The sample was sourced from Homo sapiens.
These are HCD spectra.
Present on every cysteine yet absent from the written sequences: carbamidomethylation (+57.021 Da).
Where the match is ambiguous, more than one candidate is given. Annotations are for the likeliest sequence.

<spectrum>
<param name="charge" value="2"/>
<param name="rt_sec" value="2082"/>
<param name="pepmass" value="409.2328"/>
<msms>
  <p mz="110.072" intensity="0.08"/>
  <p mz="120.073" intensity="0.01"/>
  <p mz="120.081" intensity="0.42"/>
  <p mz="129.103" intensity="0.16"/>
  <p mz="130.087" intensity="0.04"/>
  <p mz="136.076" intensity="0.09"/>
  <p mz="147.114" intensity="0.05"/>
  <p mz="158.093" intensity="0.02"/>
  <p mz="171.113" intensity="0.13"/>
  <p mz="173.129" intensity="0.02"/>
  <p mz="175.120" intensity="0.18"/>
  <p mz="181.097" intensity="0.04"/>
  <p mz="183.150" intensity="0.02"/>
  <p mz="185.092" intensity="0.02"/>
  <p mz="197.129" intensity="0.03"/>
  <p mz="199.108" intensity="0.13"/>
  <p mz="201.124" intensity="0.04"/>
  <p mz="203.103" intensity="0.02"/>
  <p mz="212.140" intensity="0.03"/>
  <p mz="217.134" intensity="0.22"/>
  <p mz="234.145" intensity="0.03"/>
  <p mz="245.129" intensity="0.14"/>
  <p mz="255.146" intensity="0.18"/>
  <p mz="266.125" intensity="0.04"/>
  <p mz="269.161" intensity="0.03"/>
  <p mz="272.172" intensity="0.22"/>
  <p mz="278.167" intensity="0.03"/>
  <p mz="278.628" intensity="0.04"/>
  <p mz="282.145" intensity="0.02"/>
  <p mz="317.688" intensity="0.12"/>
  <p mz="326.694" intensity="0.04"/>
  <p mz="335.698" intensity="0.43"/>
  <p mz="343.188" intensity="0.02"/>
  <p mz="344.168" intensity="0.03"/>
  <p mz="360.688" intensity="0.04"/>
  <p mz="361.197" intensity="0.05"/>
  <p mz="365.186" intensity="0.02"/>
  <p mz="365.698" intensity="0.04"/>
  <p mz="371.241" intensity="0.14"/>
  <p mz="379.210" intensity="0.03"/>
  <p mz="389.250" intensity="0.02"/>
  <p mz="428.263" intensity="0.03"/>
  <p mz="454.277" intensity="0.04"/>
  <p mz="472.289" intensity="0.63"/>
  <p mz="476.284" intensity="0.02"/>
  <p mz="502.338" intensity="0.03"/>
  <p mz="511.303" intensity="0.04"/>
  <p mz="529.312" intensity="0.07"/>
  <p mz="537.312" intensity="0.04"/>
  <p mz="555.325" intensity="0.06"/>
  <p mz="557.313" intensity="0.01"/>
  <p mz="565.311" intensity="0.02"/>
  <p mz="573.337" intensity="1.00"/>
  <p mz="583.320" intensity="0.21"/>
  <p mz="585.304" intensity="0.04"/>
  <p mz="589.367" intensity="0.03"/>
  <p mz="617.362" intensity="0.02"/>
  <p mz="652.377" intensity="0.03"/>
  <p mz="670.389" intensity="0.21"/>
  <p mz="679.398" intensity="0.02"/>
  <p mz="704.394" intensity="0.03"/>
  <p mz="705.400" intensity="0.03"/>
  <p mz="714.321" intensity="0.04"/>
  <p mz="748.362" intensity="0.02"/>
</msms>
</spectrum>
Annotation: 175.120 = y1 +R, 272.172 = y2 +P, 371.241 = y3 +V, 472.289 = y4 +T, 573.337 = y5 +T, 670.389 = y6 +P, 335.698 = y6^2+, 245.129 = b2 +FP, 158.093 = y1-NH3, 255.146 = y2-NH3, 454.277 = y4-H2O, 555.325 = y5-H2O, 278.167 = y5-H2O^2+, 652.377 = y6-H2O, 326.694 = y6-H2O^2+, 217.134 = a2, 171.113 = int(PT-CO), 173.129 = int(TV-CO), 181.097 = int(PT-H2O), 185.092 = int(TT-H2O), 197.129 = int(VP), 199.108 = int(PT), 201.124 = int(TV), 203.103 = int(TT), 120.081 = imm. F
Putative peptide: FPTTVPR - secure, 99%
PTMs: none | Theoretical neutral mass: 816.4494 Da | Error: +2.0 ppm | Explained intensity: 72% | Backbone bonds with an ion: 6 of 6 | Residues whose order the peaks leave open: none